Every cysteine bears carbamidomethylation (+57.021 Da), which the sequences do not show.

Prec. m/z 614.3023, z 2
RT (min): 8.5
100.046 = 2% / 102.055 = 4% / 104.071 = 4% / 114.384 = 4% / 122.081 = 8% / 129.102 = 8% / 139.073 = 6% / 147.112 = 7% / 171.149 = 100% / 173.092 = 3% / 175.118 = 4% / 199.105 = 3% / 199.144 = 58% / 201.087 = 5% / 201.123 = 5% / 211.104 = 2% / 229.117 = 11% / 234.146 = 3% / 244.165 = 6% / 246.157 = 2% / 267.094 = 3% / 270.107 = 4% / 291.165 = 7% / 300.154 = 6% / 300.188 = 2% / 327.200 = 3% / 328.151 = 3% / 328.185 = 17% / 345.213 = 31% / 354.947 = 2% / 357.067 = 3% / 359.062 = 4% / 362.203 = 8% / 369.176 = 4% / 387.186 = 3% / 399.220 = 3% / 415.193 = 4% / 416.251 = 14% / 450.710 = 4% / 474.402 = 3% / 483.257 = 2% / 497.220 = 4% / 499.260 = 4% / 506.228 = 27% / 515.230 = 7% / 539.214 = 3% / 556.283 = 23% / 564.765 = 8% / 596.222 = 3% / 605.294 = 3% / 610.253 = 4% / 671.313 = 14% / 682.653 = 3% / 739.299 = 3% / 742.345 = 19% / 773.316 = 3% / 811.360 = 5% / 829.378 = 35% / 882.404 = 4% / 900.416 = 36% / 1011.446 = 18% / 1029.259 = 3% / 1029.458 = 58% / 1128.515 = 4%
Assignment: VVEASAN[Deamidated]GHAGSK
Match confidence: 99%
Calculated mass: 1226.5891 Da | Precursor mass error: +0.7 ppm | Share of listed intensity explained: 79% | Cleavages seen: 12 of 12 | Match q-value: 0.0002 | Taxon: Marchantia polymorpha | Neutral mass: 1226.590 Da | Order not fixed by the main ion series: none
What each peak is: immonium E 102.06, y_1-H2O 129.10, y_1 147.11, a_2 171.15, EA-CO internal 173.09, b_2 199.14, EA internal 201.09, VE-CO internal 201.12, VE internal 229.12, y_2 234.15, y_3 291.17, VEA internal 300.15, a_3 300.19, b_3 328.19, y_4 362.20, VEAS internal 387.19, b_4 399.22, y_9²⁺ 415.19, y_10²⁺ 450.71, y_5 499.26, y_11-H2O²⁺ 506.23, y_11²⁺ 515.23, y_6 556.28, y_12²⁺ 564.77, precursor-H2O²⁺ 605.29, y_7 671.31, y_8 742.35, y_9-H2O 811.36, y_9 829.38, y_10-H2O 882.40, y_10 900.42, y_11-H2O 1011.45, y_11 1029.46, y_12 1128.52

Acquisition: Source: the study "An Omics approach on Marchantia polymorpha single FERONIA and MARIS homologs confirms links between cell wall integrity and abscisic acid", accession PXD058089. Sample species: Marchantia polymorpha. Conditions of this sample: run type: fraction series; material: thallus with rhizoids; pooled conditions: Tak-1, Tak-2, Mpfer-1, Mpmri-1; extract: strong cation exchange fractionation; fraction: SCX fraction 6. For digestion, trypsin was used. Instrument: Q Exactive Plus (fragmentation by HCD).